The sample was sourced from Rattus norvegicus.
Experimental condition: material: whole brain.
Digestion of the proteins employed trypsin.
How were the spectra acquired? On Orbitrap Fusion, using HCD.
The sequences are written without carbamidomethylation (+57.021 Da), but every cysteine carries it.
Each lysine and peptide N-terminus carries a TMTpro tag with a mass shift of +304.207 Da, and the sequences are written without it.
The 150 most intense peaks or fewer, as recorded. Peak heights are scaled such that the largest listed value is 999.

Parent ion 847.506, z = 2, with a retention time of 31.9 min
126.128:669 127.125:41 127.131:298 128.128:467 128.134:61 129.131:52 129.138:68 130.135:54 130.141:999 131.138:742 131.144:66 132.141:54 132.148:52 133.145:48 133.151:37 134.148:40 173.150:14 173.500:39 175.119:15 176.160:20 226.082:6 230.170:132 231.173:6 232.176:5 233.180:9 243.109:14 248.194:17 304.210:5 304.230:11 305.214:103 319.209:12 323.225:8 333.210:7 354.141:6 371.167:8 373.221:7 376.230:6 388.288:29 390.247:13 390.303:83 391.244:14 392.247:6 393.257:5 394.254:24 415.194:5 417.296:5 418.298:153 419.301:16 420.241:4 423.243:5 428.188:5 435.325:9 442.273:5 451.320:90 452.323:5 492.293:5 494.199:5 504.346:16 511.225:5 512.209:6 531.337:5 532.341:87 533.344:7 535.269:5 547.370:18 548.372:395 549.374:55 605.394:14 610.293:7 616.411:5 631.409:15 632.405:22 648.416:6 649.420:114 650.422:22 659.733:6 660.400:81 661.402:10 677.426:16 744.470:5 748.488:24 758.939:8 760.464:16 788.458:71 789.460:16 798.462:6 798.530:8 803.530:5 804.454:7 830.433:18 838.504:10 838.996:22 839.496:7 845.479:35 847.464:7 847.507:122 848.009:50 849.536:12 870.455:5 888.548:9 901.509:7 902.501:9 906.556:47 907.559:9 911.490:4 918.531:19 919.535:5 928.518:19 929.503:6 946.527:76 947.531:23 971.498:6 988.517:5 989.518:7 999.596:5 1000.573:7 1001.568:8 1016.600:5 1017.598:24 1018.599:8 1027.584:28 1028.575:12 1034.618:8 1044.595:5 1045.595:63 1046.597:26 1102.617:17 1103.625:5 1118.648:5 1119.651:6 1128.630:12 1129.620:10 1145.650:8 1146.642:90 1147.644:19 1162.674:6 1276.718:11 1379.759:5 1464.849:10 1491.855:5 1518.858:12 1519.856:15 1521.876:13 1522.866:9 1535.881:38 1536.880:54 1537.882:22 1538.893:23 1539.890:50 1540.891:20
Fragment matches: tag reporter = 126.128; tag reporter = 127.125; tag reporter = 127.131; tag reporter = 128.128; tag reporter = 128.134; tag reporter = 129.131; tag reporter = 129.138; tag reporter = 130.135; tag reporter = 130.141; tag reporter = 131.138; tag reporter = 131.144; tag reporter = 132.141; tag reporter = 132.148; tag reporter = 133.145; tag reporter = 133.151; tag reporter = 134.148; internal NQ = 243.109; intact tag = 305.214; internal NQQ = 371.167; a1 = 390.303; internal QQGT = 415.194; b1 = 418.298; b1 isotope = 419.301; internal NQQG = 428.188; y1 = 451.320; y1 isotope = 452.323; a2 = 504.346; b2 = 532.341; b2 isotope = 533.344; y2 = 548.372; y2 isotope = 549.374; y3-18 = 631.409; a3 = 632.405; y3 = 649.420; y3 isotope = 650.422; b3 = 660.400; b3 isotope = 661.402; y4 = 748.488; a4 = 760.464; b4 = 788.458; b4 isotope = 789.460; prec-18(2+) = 838.504; prec-17(2+) = 838.996; prec-17(2+) isotope = 839.496; b5 = 845.479; prec(2+) = 847.507; prec(2+) isotope = 848.009; y5 = 849.536; y6-18 = 888.548; y6 = 906.556; y6 isotope = 907.559; a6 = 918.531; a6 isotope = 919.535; b6-18 = 928.518; b6-17 = 929.503; b6 = 946.527; b6 isotope = 947.531; y7-18 = 1016.600; y7-17 = 1017.598; y7-17 isotope = 1018.599; b7-18 = 1027.584; b7-17 = 1028.575; y7 = 1034.618; b7 = 1045.595; b7 isotope = 1046.597; a8 = 1118.648; a8 isotope = 1119.651; b8-18 = 1128.630; y8-17 = 1145.650; b8 = 1146.642; b8 isotope = 1147.644; y8 = 1162.674; y9 = 1276.718
First choice: LNQQGTVTPK
Certainty: 99%
Formula: C62[13C]14H130N16[15N]4O22
Calculated monoisotopic mass: 1693.0020 Da
Matched intensity: 86%
Bond coverage: 9 of 9
Organism: Rattus norvegicus
Residues whose order the peaks leave open: none